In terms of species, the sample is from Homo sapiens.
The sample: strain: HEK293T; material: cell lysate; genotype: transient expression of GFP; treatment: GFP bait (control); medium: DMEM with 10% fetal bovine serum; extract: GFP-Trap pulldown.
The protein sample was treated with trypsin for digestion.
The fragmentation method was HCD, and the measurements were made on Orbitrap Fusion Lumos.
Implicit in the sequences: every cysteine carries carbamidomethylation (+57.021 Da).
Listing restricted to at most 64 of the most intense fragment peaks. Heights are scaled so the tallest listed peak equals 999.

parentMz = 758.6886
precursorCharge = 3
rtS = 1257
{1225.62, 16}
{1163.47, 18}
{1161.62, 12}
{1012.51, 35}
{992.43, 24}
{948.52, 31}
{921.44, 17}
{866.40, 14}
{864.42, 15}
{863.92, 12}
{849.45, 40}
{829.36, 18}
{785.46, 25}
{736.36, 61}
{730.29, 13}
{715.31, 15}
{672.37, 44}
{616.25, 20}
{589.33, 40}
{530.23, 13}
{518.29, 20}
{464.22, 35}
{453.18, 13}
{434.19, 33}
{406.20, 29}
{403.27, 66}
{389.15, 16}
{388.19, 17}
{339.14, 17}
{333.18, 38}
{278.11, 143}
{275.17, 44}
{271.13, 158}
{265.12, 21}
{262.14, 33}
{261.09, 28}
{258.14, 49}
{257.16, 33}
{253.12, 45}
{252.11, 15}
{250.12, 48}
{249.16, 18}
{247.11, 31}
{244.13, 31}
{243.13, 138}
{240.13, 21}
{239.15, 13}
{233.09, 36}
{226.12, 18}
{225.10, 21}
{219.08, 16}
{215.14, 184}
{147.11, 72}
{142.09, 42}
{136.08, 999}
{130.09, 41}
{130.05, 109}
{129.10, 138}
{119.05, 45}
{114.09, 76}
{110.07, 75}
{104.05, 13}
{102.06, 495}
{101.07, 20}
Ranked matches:
1. [+27.9949]-LEYNYNSHNVYIM[+15.9949]ADKQK	0.70
2. LEYNYNS[+27.9949]HNVYIM[+15.9949]ADKQK	0.05
Precursor neutral mass: 2273.044 Da
Peak assignments, taking the likeliest candidate: 101.07 = Imm-Q, 102.06 = Imm-E, 104.05 = Imm-M, 110.07 = Imm-H, 114.09 = a1, 129.10 = y1-H2O, 130.09 = y1-NH3, 136.08 = Imm-Y, 142.09 = b1, 147.11 = y1, 219.08 = int. M[+15.9949]A, 225.10 = int. SH, 243.13 = a2, 250.12 = int. YN-CO, 252.11 = int. HN, 253.12 = b2-H2O, 257.16 = y2-H2O, 258.14 = y2-NH3, 271.13 = b2, 275.17 = y2, 278.11 = int. YN, 339.14 = int. NSH, 403.27 = y3, 406.20 = a3, 434.19 = b3, 453.18 = int. NSHN, 518.29 = y4, 530.23 = b4-H2O, 589.33 = y5, 672.37 = y6-CH4SO, 736.36 = y6, 849.45 = y7, 863.92 = y14²⁺, 864.42 = y14²⁺ 13C, 1012.51 = y8, 1161.62 = y10-CH4SO, 1163.47 = b9, 1225.62 = y10